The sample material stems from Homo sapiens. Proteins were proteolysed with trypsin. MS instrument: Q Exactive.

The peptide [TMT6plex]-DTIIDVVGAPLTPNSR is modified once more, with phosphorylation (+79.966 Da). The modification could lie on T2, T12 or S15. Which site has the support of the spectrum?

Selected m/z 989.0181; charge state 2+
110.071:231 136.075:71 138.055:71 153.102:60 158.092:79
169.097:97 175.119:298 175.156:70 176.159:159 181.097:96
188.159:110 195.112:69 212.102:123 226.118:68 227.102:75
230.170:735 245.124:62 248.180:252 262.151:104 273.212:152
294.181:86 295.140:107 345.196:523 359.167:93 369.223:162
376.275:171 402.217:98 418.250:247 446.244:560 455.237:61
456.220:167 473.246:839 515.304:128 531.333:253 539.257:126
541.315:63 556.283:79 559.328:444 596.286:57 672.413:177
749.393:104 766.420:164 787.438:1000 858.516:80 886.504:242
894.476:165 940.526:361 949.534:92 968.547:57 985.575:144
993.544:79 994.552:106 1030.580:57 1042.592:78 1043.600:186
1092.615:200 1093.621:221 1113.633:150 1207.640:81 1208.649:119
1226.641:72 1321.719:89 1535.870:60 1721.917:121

The modification is on T12: [TMT6plex]-DTIIDVVGAPLT[Phospho]PNSR. T12 fits y2 at 262.151 and y4 at 473.246; the alternative, S15, fails to. Ion(s) b2 at 446.244, b3 at 559.328 and b5 at 787.438: match for T12, no match for T2.

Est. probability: 99%
Peak annotations: 175.119 -> y1, 262.151 -> y2, 473.246 -> y4, 345.196 -> b1, 446.244 -> b2, 559.328 -> b3, 672.413 -> b4, 787.438 -> b5, 886.504 -> b6, 985.575 -> b7, 1042.592 -> b8, 1113.633 -> b9, 158.092 -> y1-17, 245.124 -> y2-17, 359.167 -> y3-17, 455.237 -> y4-18, 456.220 -> y4-17, 556.283 -> y5-98, 766.420 -> y7-98, 894.476 -> y9-98, 993.544 -> y10-98, 1092.615 -> y11-98, 1207.640 -> y12-98, 541.315 -> b3-18, 418.250 -> a2, 531.333 -> a3, 858.516 -> a6, 169.097 -> internal-AP, 212.102 -> internal-PN, 226.118 -> internal-GAP, 230.170 -> tag ion, 1093.621 -> y11-98+i, 1208.649 -> y12-98+i